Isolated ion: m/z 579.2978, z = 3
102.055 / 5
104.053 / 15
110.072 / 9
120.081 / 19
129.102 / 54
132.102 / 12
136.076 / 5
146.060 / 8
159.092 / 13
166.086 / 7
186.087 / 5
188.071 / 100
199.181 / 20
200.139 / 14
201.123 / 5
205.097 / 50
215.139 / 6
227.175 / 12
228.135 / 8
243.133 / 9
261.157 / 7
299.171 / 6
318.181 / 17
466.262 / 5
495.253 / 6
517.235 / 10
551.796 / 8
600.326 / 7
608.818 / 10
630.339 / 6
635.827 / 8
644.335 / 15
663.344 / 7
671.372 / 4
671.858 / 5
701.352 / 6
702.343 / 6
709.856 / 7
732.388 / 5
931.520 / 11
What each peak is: 104.053 is Imm-M, 159.092 is Imm-W, 205.097 is y1, 299.171 is internal INA, 318.181 is y2, 495.253 is b10^2+, 517.235 is b5, 551.796 is b11^2+, 608.818 is b12^2+, 635.827 is b13-NH3^2+, 644.335 is b13^2+, 709.856 is b14^2+
Likeliest peptide: GRTSN[Deamidated]GKSTVINAMLW
Confidence: good
Close rivals: nothing close
Chemical formula: C74H122N22O24S | Matched intensity: 31% | Bond coverage: 7 of 15 | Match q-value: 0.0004 | Species: Homo sapiens

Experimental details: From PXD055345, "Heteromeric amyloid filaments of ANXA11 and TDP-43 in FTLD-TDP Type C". The sample was taken from Homo sapiens. The sample: material: prefrontal cortex, sarkosyl-insoluble filament extract; clinical group: FTLD-TDP type C; extract: sarkosyl-insoluble, chymotrypsin digest; fraction: 3. The enzyme used for digestion was chymotrypsin. Mass spectrometer: Q Exactive Plus. Fragmentation method: HCD.